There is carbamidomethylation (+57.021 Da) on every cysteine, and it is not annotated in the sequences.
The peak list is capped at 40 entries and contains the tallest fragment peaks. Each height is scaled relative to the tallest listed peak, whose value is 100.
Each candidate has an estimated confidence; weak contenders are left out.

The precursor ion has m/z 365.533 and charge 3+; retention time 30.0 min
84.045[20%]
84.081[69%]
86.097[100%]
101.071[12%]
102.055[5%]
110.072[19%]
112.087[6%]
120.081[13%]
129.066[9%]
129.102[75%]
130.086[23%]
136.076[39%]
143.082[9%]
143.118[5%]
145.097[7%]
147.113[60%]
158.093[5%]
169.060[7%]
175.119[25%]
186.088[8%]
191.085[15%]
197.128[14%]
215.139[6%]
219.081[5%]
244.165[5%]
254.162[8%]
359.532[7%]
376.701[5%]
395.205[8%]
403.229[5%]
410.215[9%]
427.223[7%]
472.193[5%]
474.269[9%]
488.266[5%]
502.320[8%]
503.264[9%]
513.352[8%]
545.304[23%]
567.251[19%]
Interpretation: QITADKQYK
Estimated confidence: good, 90%
Modified residues: none | Formula: C48H79N13O16 | Theoretical neutral mass: 1093.5768 Da | Share of listed intensity explained: 60% | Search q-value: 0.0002 | Protein's organism: Homo sapiens | Neutral mass: 1093.577 Da | Residues whose order the peaks leave open: Q1-I2, A4-Y8
Interpreted peaks: 147.11 [y1], 376.70 [y6^2], 427.22 [y7^2], 129.10 [y1-H2O], 130.09 [y1-NH3], 101.07 [a1], 359.53 [precursor-H2O^3], 84.05 [Q-NH3 immonium], 84.08 [K-NH3 immonium], 86.10 [L/I immonium], 136.08 [Y immonium]

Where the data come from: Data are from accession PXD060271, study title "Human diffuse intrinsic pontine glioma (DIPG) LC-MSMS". Sample from Homo sapiens. Sample conditions: material: cells; extract: anti-Flag immunoprecipitation. Cleavage enzyme: trypsin. Measured on Q Exactive HF (HCD).